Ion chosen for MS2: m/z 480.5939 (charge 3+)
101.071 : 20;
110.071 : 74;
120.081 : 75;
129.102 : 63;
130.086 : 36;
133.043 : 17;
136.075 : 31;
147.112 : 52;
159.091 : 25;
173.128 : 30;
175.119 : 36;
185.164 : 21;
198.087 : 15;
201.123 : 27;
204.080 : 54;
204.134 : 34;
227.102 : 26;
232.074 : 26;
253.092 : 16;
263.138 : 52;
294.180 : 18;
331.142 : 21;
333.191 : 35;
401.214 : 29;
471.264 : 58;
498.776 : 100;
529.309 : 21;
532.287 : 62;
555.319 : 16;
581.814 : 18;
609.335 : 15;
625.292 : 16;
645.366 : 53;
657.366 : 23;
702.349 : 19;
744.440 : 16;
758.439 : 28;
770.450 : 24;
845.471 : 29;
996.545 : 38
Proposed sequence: C(cam)AVLPEIQKPER
Estimated probability: 99%
Other contenders: nothing close
Chemical formula: C62H106N18O19S | Monoisotopic mass: 1438.7602 Da | Matched intensity: 31% | Bonds covered: 8 of 11 | Source protein: Protein transport protein Sec61 subunit alpha isoform 2 (Sec61a2, Q9JLR1) | Protein positions: 13-24 | Precursor neutral mass: 1438.760 Da
Assigned peaks:
175.119,y1 +R
401.214,y3 +PE
529.309,y4 +K
657.366,y5 +Q
770.450,y6 +I
996.545,y8 +PE
498.776,y8++
555.319,y9++ +L
232.074,b2 +C(cam)A
331.142,b3 +V
133.043,a1
204.080,a2
101.071,Imm-Q

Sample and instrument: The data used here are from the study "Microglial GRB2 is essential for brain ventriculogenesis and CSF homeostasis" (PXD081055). The sample derives from Mus musculus. Conditions of this sample: material: whole brain; genotype: microglia-specific Grb2 knockout (Cx3cr1-Cre Grb2 fl/fl); health: hydrocephalus. Peptides were produced with trypsin as the protease. Fragment spectra were generated by HCD and measured on Q Exactive Plus.